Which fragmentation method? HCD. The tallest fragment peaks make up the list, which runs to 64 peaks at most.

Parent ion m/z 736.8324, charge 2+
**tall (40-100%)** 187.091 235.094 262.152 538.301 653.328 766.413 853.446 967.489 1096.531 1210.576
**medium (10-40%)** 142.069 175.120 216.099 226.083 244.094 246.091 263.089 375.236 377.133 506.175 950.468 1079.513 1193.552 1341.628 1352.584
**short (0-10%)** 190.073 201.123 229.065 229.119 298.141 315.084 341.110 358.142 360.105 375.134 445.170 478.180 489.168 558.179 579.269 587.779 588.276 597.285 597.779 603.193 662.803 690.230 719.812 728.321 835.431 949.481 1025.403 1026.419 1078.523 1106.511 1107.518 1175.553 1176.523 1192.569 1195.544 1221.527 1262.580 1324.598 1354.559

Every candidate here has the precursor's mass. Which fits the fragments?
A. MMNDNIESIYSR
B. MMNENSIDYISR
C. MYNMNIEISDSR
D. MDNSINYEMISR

B. Ion matches (b and y): 8 for A, 13 for B, 3 for C and 4 for D.

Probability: 99%
Annotated peaks:
y1: 175.120
y2: 262.152
y3: 375.236
y4: 538.301
y5: 653.328
y6: 766.413
y7: 853.446
y8: 967.489
y9: 1096.531
y10: 1210.576
b2: 263.089
b3: 377.133
b4: 506.175
y7-H2O: 835.431
y8-H2O: 949.481
y8-NH3: 950.468
y9-H2O: 1078.523
y9-NH3: 1079.513
y10-H2O: 1192.569
y10-NH3: 1193.552
y11-NH3: 1324.598
y11-NH3²⁺: 662.803
b3-NH3: 360.105
b5-NH3: 603.193
b6-NH3: 690.230
a2: 235.094
a4: 478.180
prec-NH3²⁺: 728.321
int(SI): 201.123
int(NE-CO): 216.099
int(NE-H2O): 226.083
int(ID): 229.119
int(NE): 244.094
int(MN): 246.091
int(MNE): 375.134
int(NENS): 445.170